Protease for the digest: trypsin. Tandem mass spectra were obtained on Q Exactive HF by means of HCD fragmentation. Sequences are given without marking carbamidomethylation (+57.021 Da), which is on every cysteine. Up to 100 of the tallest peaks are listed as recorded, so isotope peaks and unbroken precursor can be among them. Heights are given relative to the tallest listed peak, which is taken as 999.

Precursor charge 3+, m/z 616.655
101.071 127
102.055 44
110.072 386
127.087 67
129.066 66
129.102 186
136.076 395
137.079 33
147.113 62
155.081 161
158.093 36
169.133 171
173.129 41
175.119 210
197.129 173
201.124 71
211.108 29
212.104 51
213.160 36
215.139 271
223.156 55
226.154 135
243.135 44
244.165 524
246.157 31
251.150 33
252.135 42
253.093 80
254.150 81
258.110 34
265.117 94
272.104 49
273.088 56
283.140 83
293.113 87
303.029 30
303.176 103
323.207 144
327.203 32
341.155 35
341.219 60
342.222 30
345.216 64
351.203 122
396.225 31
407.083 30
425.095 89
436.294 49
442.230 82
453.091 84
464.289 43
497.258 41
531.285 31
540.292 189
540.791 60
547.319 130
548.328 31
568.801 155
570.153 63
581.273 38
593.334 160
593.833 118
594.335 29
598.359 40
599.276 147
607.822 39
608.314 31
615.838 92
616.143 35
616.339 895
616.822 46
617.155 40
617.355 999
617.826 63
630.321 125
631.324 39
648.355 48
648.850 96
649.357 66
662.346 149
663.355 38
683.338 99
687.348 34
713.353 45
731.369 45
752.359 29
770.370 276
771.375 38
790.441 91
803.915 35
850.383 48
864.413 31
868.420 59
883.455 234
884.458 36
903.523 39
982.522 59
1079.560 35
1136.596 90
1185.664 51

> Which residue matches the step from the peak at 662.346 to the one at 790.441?
Between the peaks lies a gap of 128.095, matching lysine (K), for which the residue mass is 128.095.

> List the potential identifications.
EIYEQPNAIKN(+0.98)TLTGR (near certain, 99%)

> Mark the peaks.
136.076 = imm(Y); 215.139 = a(2)+; 175.119 = y(1)+; 593.334 = y(11)++; 662.346 = y(6)+; 547.319 = y(5)+; 101.071 = imm(Q); 593.833 = y(11)++ M+1; 648.850 = y(12)-NH3++; 790.441 = y(7)+; 283.140 = internal-PNA; 649.357 = y(12)-NH3++ M+1; 1185.664 = y(11)+; 648.355 = y(12)-H2O++; 102.055 = a(1)+; 243.135 = b(2)+; 903.523 = y(8)+; 663.355 = y(6)+ M+1; 158.093 = y(1)-NH3+; 137.079 = imm(Y) M+1; 548.328 = y(5)+ M+1; 396.225 = internal-PNAI; 594.335 = y(11)++ M+2